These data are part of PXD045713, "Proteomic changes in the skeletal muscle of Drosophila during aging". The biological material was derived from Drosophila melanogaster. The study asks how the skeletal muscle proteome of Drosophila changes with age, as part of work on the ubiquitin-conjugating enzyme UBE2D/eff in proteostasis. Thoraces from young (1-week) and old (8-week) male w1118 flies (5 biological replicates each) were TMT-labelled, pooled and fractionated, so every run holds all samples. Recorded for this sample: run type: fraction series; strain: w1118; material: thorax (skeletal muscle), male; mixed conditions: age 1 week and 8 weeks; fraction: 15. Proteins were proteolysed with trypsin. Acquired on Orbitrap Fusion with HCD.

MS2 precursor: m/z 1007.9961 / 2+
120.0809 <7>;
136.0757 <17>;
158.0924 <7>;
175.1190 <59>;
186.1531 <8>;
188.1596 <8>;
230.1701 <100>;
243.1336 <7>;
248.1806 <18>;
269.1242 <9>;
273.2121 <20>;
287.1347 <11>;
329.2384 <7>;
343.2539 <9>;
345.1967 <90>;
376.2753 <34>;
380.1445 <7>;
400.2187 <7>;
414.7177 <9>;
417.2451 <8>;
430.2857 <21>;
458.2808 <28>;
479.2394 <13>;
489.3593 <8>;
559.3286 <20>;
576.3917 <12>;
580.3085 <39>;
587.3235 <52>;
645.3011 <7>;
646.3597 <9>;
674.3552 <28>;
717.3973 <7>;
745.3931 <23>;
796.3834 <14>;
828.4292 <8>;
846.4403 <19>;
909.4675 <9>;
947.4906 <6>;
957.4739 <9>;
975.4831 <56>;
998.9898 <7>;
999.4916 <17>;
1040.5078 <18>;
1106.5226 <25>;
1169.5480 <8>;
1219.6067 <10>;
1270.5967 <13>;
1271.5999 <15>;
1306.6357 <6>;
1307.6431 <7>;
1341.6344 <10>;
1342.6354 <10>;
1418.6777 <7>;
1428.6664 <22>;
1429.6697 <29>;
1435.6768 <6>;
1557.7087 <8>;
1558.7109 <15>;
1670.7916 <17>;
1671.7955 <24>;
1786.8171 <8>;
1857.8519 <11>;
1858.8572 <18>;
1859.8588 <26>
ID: [+229.1629]-DLESATEMLSEYLER (99%)
PTMs: a TMT 6/10/11-plex tag on the N-terminus
Calculated monoisotopic mass: 2013.9768 Da
Backbone bonds with an ion: 13 of 14
Protein: E3 ubiquitin-protein ligase ariadne-1 (ari-1, Q94981)
Location: 444-458
Neutral mass: 2013.978 Da
Fragment assignments:
y1: 175.12
y3: 417.25
y4: 580.31
y6: 796.38
y7: 909.47
y8: 1040.51
y9: 1169.55
y10: 1270.60
y11: 1341.63
y12: 1428.67
y13: 1557.71
y14: 1670.79
b1: 345.20
b2: 458.28
b3: 587.32
b4: 674.36
b5: 745.39
b6: 846.44
b7: 975.48
b8: 1106.52
b9: 1219.61
b10: 1306.64
b11: 1435.68
y1-NH3: 158.09
y2-NH3: 287.13
y3-NH3: 400.22
b6-H2O: 828.43
b7-H2O: 957.47
a2: 430.29
a3: 559.33
a4: 646.36
a5: 717.40
a7: 947.49
parent-H2O^2: 998.99
internal LE: 243.13
internal SEY: 380.14
imm. Y: 136.08
tag ion: 230.17
y10 isotope: 1271.60
b10 isotope: 1307.64
y11 isotope: 1342.64
y12 isotope: 1429.67
y13 isotope: 1558.71
y14 isotope: 1671.80